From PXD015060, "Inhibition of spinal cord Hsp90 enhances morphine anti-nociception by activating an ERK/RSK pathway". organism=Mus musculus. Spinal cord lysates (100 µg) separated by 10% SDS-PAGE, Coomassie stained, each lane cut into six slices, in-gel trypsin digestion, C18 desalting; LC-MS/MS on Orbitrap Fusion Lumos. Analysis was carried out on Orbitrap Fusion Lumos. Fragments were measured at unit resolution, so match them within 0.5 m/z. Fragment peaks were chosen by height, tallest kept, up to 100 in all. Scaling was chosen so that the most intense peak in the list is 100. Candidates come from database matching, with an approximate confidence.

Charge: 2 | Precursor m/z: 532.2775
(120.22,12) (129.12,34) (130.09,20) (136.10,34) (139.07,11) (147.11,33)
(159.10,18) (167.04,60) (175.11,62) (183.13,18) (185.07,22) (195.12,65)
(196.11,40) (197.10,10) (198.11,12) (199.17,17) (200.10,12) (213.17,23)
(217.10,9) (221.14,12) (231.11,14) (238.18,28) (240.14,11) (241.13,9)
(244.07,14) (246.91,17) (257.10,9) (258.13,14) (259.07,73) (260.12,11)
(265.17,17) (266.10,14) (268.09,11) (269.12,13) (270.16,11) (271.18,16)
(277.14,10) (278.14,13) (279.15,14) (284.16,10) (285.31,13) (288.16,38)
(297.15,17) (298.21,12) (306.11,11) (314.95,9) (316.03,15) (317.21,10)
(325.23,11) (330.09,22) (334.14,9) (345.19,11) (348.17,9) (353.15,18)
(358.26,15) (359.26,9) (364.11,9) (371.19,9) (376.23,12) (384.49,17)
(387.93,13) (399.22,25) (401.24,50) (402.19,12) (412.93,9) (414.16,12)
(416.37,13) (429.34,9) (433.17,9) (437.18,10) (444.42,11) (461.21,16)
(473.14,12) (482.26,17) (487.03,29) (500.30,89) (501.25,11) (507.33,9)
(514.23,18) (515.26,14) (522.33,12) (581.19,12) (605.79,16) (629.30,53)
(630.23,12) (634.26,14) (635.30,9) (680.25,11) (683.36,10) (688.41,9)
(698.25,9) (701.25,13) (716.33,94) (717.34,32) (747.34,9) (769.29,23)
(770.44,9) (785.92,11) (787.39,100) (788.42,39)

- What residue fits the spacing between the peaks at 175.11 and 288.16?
  The distance between the peaks is 113.05, which fits the residue mass of leucine or isoleucine (L/I), 113.08.

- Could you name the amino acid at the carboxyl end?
  R = arginine.

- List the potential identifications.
  EM(+15.99)ASEVLLR
Estimated confidence: 0.99
Close rivals: none

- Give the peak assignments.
  * 175.11 = y1
* 288.16 = y2
* 401.24 = y3
* 500.30 = y4
* 629.30 = y5
* 716.33 = y6
* 787.39 = y7
* 271.18 = y2-NH3
* 259.07 = b2-H2O
* 330.09 = b3-H2O
* 402.19 = y3 iso1
* 501.25 = y4 iso1
* 630.23 = y5 iso1
* 717.34 = y6 iso1
* 788.42 = y7 iso1

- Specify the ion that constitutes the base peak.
  The signal at m/z 787.39 corresponds to y7, namely the last 7 residues (ASEVLLR), charge 1+.

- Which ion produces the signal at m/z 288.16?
  The peak at m/z 288.16 comes from y2, that is, the last 2 residues (LR), charge 1+.